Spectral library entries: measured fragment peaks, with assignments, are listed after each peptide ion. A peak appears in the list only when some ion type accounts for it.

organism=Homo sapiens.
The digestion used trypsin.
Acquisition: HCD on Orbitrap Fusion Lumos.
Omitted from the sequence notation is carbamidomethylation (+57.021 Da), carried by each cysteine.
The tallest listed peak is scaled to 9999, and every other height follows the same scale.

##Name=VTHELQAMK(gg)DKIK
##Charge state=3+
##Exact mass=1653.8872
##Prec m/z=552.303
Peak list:
1. 147.112 [2651] <y1+>
2. 173.128 [2226] <a2+>
3. 260.196 [1105] <y2+>
4. 338.184 [1773] <b3+>
5. 388.294 [1444] <y3+>
6. 438.752 [1296] <y6++>
7. 474.267 [1738] <y7++>
8. 485.600 [5849] <y11+++>
9. 503.318 [2036] <y4+>
10. 519.280 [3500] <y12+++>
11. 519.616 [3642] <y12+++ iso1>
12. 586.331 [9999] <y9-NH3++>
13. 594.837 [1291] <y9++>
14. 625.312 [1287] <b10-H2O++>
15. 659.365 [3479] <y10++>
16. 708.368 [1404] <b6+>
17. 718.889 [1248] <y11-H2O++>
18. 727.894 [5694] <y11++>
19. 745.458 [4612] <y5+>
20. 778.426 [1634] <y12++>
21. 779.412 [3206] <b7+>
22. 876.496 [2286] <y6+>
23. 947.539 [2558] <y7+>
Probability: 98%

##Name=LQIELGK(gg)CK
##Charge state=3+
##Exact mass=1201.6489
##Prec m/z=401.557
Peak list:
1. 129.102 [3155] <y1-H2O+>
2. 214.155 [1837] <a2+>
3. 224.139 [1780] <b2-H2O+>
4. 225.123 [5000] <b2-NH3+>
5. 242.150 [9177] <b2+>
6. 307.144 [9999] <y2+>
7. 549.281 [7189] <y3+>
8. 606.305 [8341] <y4+>
9. 719.389 [5669] <y5+>
10. 830.421 [1768] <y6-H2O+>
11. 848.436 [3968] <y6+>
Probability: 99%

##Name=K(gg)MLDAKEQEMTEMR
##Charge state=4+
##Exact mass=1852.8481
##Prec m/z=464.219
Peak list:
1. 175.118 [2381] <y1+>
2. 289.131 [792] <y2-NH3+>
3. 306.159 [4790] <y2+>
4. 374.184 [2289] <b2+>
5. 435.202 [3764] <y3+>
6. 487.267 [1136] <b3+>
7. 536.251 [9999] <y4+>
8. 618.277 [875] <y10-NH3++>
9. 626.786 [977] <y10++>
10. 667.290 [3217] <y5+>
11. 673.338 [1633] <b5+>
12. 796.340 [1456] <y6+>
13. 912.455 [860] <b7-H2O+>
14. 924.397 [1794] <y7+>
15. 1035.424 [1322] <y8-H2O+>
16. 1053.428 [3156] <y8+>
Probability: 99%

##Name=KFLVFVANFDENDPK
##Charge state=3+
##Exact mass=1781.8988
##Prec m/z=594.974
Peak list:
1. 147.113 [1122] <y1+>
2. 226.155 [1609] <y2-H2O+>
3. 244.166 [9999] <y2+>
4. 488.323 [3087] <b4+>
5. 635.392 [7957] <b5+>
6. 717.306 [4630] <y6+>
7. 734.456 [5199] <b6+>
8. 805.498 [2338] <b7+>
9. 864.375 [3142] <y7+>
10. 978.417 [2985] <y8+>
11. 1049.452 [1904] <y9+>
Probability: 99%